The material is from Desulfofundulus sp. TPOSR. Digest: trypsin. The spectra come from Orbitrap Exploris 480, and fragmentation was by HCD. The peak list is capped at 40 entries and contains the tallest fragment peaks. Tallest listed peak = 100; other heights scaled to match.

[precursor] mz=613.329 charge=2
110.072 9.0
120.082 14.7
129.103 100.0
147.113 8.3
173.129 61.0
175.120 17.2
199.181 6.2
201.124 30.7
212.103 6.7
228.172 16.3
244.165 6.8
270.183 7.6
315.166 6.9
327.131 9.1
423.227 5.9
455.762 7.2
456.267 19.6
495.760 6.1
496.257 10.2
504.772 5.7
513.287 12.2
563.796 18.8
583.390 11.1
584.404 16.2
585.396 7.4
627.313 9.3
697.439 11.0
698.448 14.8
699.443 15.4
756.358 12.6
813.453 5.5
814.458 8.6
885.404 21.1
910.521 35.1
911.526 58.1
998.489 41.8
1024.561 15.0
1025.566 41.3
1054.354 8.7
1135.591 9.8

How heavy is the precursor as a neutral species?
1224.643 Da, from (m/z − 1.00728) × 2.

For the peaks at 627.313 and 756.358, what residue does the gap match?
Observed 129.045, residue mass 129.043, matched to glutamate (E).

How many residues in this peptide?
Peptide length = 10 residues.

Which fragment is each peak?
147.113 = y1, 423.227 = y3, 627.313 = y5, 756.358 = y6, 885.404 = y7, 998.489 = y8, 563.796 = y9 2+, 228.172 = b2, 129.103 = y1-H2O, 120.082 = imm(F)

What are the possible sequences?
VKIEEGFFEK
P(correct): 0.99

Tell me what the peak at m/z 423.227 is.
For m/z 423.227, the assignment is y3: the last 3 residues (FEK), charge 1+.

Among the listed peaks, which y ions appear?
y1, y3, y5, y6, y7, y8 and y9.

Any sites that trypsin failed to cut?
The missed-cleavage count is 1, with no cut after K2.